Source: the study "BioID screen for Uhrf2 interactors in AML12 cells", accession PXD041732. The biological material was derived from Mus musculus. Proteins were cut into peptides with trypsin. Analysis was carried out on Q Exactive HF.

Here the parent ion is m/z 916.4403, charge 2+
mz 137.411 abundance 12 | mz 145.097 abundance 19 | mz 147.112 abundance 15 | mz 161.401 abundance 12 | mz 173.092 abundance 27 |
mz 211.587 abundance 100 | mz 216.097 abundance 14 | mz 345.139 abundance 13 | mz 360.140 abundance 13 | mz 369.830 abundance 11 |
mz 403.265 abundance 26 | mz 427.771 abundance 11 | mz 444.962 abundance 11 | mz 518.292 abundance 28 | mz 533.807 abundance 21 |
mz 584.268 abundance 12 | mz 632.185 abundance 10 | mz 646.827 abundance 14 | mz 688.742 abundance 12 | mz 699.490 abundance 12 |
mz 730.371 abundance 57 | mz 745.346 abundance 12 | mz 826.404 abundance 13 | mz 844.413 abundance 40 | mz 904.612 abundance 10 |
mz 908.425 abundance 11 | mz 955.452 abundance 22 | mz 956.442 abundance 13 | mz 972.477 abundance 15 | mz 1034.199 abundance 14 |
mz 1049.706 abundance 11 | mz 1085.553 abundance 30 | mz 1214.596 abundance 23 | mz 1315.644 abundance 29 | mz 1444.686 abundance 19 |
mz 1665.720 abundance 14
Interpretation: TASQETELQNPDDGAKK - 99%
Chemical formula: C74H122N22O32
Theoretical neutral mass: 1830.8595 Da
Precursor mass error: +3.5 ppm
From protein: Proliferation marker protein Ki-67 (Mki67, E9PVX6)
Taxon: Mus musculus
Assigned peaks:
145.097,a2
147.112,y1
173.092,b2
216.097,internal SQ
345.139,internal SQE
360.140,internal ETE
403.265,y4
518.292,y5
584.268,internal PDDGAK
730.371,y7
826.404,y8-H2O
844.413,y8
955.452,y9-NH3
972.477,y9
1085.553,y10
1214.596,y11
1315.644,y12
1444.686,y13